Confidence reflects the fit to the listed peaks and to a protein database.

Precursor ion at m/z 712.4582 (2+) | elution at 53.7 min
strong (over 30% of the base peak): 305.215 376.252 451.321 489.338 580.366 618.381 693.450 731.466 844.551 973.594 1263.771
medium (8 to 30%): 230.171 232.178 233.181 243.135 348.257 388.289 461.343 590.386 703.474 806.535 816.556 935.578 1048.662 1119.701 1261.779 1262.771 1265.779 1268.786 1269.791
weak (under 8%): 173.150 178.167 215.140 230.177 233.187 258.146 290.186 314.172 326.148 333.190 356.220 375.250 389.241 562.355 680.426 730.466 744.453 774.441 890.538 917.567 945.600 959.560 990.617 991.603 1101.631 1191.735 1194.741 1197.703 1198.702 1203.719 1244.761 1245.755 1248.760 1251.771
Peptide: [TMTpro]-AIELLEK[TMTpro] (prob. 0.35); or [TMTpro]-ALELLEK[TMTpro] (prob. 0.30); or [TMTpro]-AIEILEK[TMTpro] (prob. 0.30)
Peaks accounted for under the best match:
  451.321 y1
  580.366 y2
  693.450 y3
  806.535 y4
  935.578 y5
  1048.662 y6
  376.252 b1
  489.338 b2
  618.381 b3
  731.466 b4
  844.551 b5
  973.594 b6
  562.355 y2-H2O
  917.567 y5-H2O
  348.257 a1
  461.343 a2
  590.386 a3
  703.474 a4
  816.556 a5
  945.600 a6
  215.140 internal-IE-CO
  243.135 internal-IE
  356.220 internal-IEL
  305.215 whole tag

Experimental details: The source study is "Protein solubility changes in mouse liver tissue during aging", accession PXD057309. The sample was sourced from Mus musculus. Sample details: run type: fraction series; material: liver; fraction: 48. The proteins underwent trypsin digestion. Mass spectrometer: Orbitrap Exploris 480. Fragmentation method: HCD.